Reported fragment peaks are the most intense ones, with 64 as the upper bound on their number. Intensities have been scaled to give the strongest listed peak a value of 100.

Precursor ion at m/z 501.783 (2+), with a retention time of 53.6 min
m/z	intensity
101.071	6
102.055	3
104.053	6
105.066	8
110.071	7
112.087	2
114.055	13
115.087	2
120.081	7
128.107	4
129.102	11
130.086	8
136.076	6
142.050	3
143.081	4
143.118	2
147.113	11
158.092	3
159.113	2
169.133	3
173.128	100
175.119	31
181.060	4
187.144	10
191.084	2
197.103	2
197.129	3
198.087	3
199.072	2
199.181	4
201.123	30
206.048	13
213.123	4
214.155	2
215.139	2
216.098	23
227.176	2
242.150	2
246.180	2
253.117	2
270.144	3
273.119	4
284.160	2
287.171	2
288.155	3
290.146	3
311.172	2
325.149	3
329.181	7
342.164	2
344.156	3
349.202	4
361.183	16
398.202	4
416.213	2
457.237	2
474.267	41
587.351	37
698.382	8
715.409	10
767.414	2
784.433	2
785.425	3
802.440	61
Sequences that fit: {"SLSQILADR": "very high"}
Monoisotopic mass: 1001.5506 Da
Explained intensity: 72%
Backbone bonds with an ion: 7 of 8
Protein: Protein penguin (peng, O61345)
Location: 713-721
Protein's organism: Drosophila melanogaster
Peak assignments:
101.071	6	Q immonium
102.055	3	n/a
104.053	6	n/a
105.066	8	n/a
110.071	7	n/a
112.087	2	R-NH3 immonium
114.055	13	n/a
115.087	2	n/a
120.081	7	n/a
128.107	4	n/a
129.102	11	n/a
130.086	8	n/a
136.076	6	n/a
142.050	3	n/a
143.081	4	n/a
143.118	2	n/a
147.113	11	n/a
158.092	3	y1-NH3
159.113	2	n/a
169.133	3	n/a
173.128	100	a2
175.119	31	y1
181.060	4	n/a
187.144	10	n/a
191.084	2	n/a
197.103	2	n/a
197.129	3	n/a
198.087	3	int SQ-H2O
199.072	2	n/a
199.181	4	int IL-CO
201.123	30	b2
206.048	13	n/a
213.123	4	n/a
214.155	2	int QI-CO
215.139	2	n/a
216.098	23	int SQ
227.176	2	int IL
242.150	2	int QI
246.180	2	n/a
253.117	2	n/a
270.144	3	b3-H2O
273.119	4	y2-NH3
284.160	2	n/a
287.171	2	n/a
288.155	3	b3
290.146	3	y2
311.172	2	int LSQ-H2O
325.149	3	n/a
329.181	7	int LSQ
342.164	2	n/a
344.156	3	y3-NH3
349.202	4	y6-H2O²⁺
361.183	16	y3
398.202	4	b4-H2O
416.213	2	b4
457.237	2	y4-NH3
474.267	41	y4
587.351	37	y5
698.382	8	y6-NH3
715.409	10	y6
767.414	2	n/a
784.433	2	y7-H2O
785.425	3	n/a
802.440	61	y7

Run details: Sample organism: Drosophila melanogaster. The sample was digested using trypsin. Recorded with HCD fragmentation (instrument: Q Exactive).